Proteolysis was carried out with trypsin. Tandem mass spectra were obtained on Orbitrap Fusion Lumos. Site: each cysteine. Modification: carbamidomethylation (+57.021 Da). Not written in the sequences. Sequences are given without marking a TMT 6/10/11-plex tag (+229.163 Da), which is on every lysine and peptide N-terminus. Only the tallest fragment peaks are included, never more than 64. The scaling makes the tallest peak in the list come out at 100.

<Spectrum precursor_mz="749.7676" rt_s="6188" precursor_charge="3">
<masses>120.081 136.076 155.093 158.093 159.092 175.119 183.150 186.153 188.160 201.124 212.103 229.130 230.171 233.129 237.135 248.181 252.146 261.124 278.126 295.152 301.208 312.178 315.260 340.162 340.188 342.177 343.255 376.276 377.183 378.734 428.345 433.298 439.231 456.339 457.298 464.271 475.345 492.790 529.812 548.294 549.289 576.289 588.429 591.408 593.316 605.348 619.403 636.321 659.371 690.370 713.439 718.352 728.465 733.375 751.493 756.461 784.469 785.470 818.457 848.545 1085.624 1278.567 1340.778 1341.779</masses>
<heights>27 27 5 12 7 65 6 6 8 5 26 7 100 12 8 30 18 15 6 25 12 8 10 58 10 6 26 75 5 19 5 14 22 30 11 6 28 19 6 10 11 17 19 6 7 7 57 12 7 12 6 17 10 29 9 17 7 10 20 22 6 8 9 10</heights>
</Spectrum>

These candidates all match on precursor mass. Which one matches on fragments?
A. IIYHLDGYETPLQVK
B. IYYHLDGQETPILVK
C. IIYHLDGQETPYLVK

C, peptide IIYHLDGQETPYLVK.

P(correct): 0.99
Peaks accounted for: [(136.076, "imm(Y)"), (230.171, "tag ion"), (315.260, "a1"), (343.255, "b1"), (376.276, "y1"), (378.734, "b4(2+)"), (428.345, "a2"), (456.339, "b2"), (475.345, "y2"), (492.790, "b6(2+)"), (588.429, "y3"), (591.408, "a3"), (619.403, "b3"), (728.465, "a4"), (751.493, "y4"), (756.461, "b4"), (848.545, "y5")]